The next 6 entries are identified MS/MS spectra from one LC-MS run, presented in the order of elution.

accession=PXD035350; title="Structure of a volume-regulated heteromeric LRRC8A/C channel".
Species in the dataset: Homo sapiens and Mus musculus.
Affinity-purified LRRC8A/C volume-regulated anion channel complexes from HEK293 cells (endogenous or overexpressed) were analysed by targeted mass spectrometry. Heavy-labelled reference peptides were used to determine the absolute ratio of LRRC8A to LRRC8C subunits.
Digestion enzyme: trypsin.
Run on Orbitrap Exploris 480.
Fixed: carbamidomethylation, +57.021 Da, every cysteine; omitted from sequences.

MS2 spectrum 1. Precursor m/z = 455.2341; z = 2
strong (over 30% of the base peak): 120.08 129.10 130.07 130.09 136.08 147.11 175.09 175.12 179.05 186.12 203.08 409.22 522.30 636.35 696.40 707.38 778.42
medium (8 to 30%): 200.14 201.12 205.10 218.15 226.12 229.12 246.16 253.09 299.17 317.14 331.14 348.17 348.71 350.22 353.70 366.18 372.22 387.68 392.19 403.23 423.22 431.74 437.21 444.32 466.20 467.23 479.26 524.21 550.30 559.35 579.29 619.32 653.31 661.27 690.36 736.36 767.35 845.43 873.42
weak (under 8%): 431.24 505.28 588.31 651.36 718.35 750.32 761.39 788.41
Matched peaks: 175.12 [y(1)] | 246.16 [y(2)] | 409.22 [y(3)] | 522.30 [y(4)] | 636.35 [y(5)] | 707.38 [y(6)] | 778.42 [y(7)] | 203.08 [b(2)] | 392.19 [y(3)-17] | 505.28 [y(4)-17] | 619.32 [y(5)-17] | 690.36 [y(6)-17] | 761.39 [y(7)-17] | 175.09 [a(2)] | 299.17 [int. ANL] | 136.08 [imm. Y]
Rank 1: MAANLYAR
Confidence in the match: 99%
Other possibilities: -
Elemental formula: C39H64N12O11S
Cleavages seen: 7 of 7
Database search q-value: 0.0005
Residues the ladder does not order: none

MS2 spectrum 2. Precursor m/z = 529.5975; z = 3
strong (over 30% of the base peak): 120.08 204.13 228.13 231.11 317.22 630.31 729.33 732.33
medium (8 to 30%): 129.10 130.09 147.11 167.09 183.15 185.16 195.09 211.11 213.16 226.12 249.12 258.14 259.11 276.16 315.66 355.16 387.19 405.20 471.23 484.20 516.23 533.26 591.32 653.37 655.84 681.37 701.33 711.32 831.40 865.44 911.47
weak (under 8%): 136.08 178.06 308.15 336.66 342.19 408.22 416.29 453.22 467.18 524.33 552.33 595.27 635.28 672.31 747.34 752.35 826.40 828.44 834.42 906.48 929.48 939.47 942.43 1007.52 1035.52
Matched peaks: 147.11 [y(1)] | 276.16 [y(2)] | 405.20 [y(3)] | 533.26 [y(4)] | 630.31 [y(5)] | 315.66 [y(5)^2] | 591.32 [y(11)^2] | 655.84 [y(12)^2] | 747.34 [b(7)] | 129.10 [y(1)-18] | 130.09 [y(1)-17] | 258.14 [y(2)-18] | 387.19 [y(3)-18] | 516.23 [y(4)-17] | 259.11 [b(2)-18] | 308.15 [b(5)-18^2] | 672.31 [b(6)-18] | 336.66 [b(6)-18^2] | 729.33 [b(7)-18] | 939.47 [b(9)-18] | 249.12 [a(2)] | 226.12 [int. PQ] | 342.19 [int. GR(+14.02)GG] | 355.16 [int. PQE] | 484.20 [int. PQEE] | 120.08 [imm. F]
Rank 1: EFEGR(+14.02)GGPLPQEEK
Confidence in the match: 85%
Other possibilities: -
Elemental formula: C69H107N19O24
Cleavages seen: 8 of 13
Residues the ladder does not order: E1-F2, G4-G7, P8-L9

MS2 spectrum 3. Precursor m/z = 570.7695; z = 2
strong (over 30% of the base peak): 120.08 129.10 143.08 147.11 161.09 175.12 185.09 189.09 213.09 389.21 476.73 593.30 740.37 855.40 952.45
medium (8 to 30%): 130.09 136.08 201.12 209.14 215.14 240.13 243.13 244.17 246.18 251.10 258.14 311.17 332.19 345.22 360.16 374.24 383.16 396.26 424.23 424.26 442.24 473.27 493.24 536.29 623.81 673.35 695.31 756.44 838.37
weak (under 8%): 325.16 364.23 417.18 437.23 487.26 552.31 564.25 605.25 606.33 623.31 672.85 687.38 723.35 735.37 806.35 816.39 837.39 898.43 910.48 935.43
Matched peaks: 147.11 [y(1)] | 332.19 [y(3)] | 389.21 [y(4)] | 593.30 [y(6)] | 740.37 [y(7)] | 855.40 [y(8)] | 952.45 [y(9)] | 476.73 [y(9)^2] | 189.09 [b(2)] | 605.25 [b(6)] | 129.10 [y(1)-18] | 130.09 [y(1)-17] | 723.35 [y(7)-17] | 837.39 [y(8)-18] | 838.37 [y(8)-17] | 935.43 [y(9)-17] | 383.16 [b(4)-18] | 161.09 [a(2)] | 258.14 [a(3)] | 185.09 [int. PD-28] | 213.09 [int. PD] | 360.16 [int. PDF] | 417.18 [int. PDFG] | 564.25 [int. PDFGF] | 120.08 [imm. F]
Rank 1: STPDFGFGGQK
Confidence in the match: 99%
Other possibilities: -
Elemental formula: C51H73N13O17
Cleavages seen: 8 of 10
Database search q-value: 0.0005
Residues the ladder does not order: S1-T2, G9-Q10

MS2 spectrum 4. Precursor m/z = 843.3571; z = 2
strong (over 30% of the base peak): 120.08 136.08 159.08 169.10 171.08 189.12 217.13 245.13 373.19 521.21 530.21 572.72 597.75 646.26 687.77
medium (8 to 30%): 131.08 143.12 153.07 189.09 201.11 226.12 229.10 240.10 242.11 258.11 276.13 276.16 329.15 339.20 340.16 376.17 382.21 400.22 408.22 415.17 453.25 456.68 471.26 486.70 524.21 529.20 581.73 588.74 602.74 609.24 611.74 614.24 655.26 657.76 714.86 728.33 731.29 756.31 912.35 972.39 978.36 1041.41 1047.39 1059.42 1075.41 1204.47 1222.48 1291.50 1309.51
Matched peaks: 189.12 [y(2)] | 276.16 [y(3)] | 245.13 [b(2)] | 376.17 [b(3)] | 756.31 [b(7)] | 972.39 [b(9)] | 486.70 [b(9)^2] | 1059.42 [b(10)] | 530.21 [b(10)^2] | 1222.48 [b(11)] | 611.74 [b(11)^2] | 1309.51 [b(12)] | 655.26 [b(12)^2] | 1041.41 [b(10)-18] | 521.21 [b(10)-18^2] | 1204.47 [b(11)-18] | 602.74 [b(11)-18^2] | 1291.50 [b(12)-18] | 646.26 [b(12)-18^2] | 217.13 [a(2)] | 131.08 [int. SA-28] | 159.08 [int. SA] | 171.08 [int. ST-18] | 189.09 [int. ST] | 201.11 [int. PM-28] | 229.10 [int. PM] | 415.17 [int. PMAD] | 609.24 [int. PMADGH] | 120.08 [imm. F] | 136.08 [imm. Y]
Rank 1: FPMADGHTDSYSTSAV
Confidence in the match: 99%
Other possibilities: -
Elemental formula: C72H104N18O27S
Cleavages seen: 9 of 15
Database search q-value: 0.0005
Residues the ladder does not order: F1-P2, A4-H7, T8-D9, A15-V16

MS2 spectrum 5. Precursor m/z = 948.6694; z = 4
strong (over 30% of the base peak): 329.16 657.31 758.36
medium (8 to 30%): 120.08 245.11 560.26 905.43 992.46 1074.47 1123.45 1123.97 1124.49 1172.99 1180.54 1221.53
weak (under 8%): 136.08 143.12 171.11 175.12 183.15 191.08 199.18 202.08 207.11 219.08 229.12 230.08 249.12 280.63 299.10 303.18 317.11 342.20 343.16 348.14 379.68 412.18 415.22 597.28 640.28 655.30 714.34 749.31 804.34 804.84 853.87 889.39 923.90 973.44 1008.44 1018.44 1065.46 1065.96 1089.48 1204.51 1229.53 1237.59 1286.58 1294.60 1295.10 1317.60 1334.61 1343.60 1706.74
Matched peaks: 175.12 [y(1)] | 303.18 [y(2)] | 560.26 [y(4)] | 280.63 [y(4)^2] | 657.31 [y(5)] | 329.16 [y(5)^2] | 758.36 [y(6)] | 379.68 [y(6)^2] | 905.43 [y(7)] | 992.46 [y(8)] | 1221.53 [y(10)] | 1334.61 [y(11)] | 219.08 [b(2)] | 1018.44 [b(9)] | 804.34 [b(14)^2] | 1706.74 [b(15)] | 853.87 [b(15)^2] | 889.39 [b(16)^2] | 1123.45 [b(20)^2] | 749.31 [b(20)^3] | 1172.99 [b(21)^2] | 1229.53 [b(22)^2] | 640.28 [y(5)-17] | 1089.48 [y(9)-17] | 1204.51 [y(10)-17] | 1317.60 [y(11)-17] | 348.14 [b(3)-18] | 923.90 [b(17)-98^2] | 973.44 [b(18)-98^2] | 1074.47 [b(20)-98^2] | 1180.54 [b(22)-98^2] | 1294.60 [b(24)-98^2] | 191.08 [a(2)] | 143.12 [int. VA-28] | 171.11 [int. VA] | 202.08 [int. SN] | 229.12 [int. LD] | 230.08 [int. DN] | 249.12 [int. FT] | 299.10 [int. DNS-18] | 317.11 [int. DNS] | 342.20 [int. LLD] | 343.16 [int. LDN] | 415.22 [int. SDVL] | 120.08 [imm. F] | 136.08 [imm. Y] | 1295.10 [b(24)-98^2 M+1]
Rank 1: MSFSSNLNHYGMTHVAS(+79.97)VSDVLLDNSFTPPCQR
Confidence in the match: 98%
Other possibilities: -
Elemental formula: C159H244N45O55PS3
Cleavages seen: 16 of 32
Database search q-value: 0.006
Residues the ladder does not order: M1-S2, F3-H9, Y10-H14, S17-D20, D24-N25, P30-C31

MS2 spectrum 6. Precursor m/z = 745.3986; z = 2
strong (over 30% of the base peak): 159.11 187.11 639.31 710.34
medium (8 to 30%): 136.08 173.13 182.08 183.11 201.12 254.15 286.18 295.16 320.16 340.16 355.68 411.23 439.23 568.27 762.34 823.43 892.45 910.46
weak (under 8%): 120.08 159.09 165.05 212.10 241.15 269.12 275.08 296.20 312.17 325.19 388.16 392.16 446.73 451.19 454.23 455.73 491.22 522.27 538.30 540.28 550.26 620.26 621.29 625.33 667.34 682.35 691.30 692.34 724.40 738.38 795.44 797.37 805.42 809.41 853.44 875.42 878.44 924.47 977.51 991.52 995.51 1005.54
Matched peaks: 182.08 [y(1)] | 295.16 [y(2)] | 187.11 [b(2)] | 286.18 [b(3)] | 625.33 [b(8)] | 724.40 [b(9)] | 853.44 [b(10)] | 924.47 [b(11)] | 995.51 [b(12)] | 977.51 [b(12)-18] | 159.11 [a(2)] | 212.10 [int. PGG] | 254.15 [int. VPG] | 269.12 [int. PGGG] | 296.20 [int. VVP] | 340.16 [int. PGGGA] | 439.23 [int. PGGGAV] | 136.08 [imm. Y]
Rank 1: SVVPGGGAVEAALSIY
Confidence in the match: 99%
Other possibilities: -
Elemental formula: C67H108N16O22
Cleavages seen: 9 of 15
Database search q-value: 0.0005
Residues the ladder does not order: S1-V2, P4-A8, L13-S14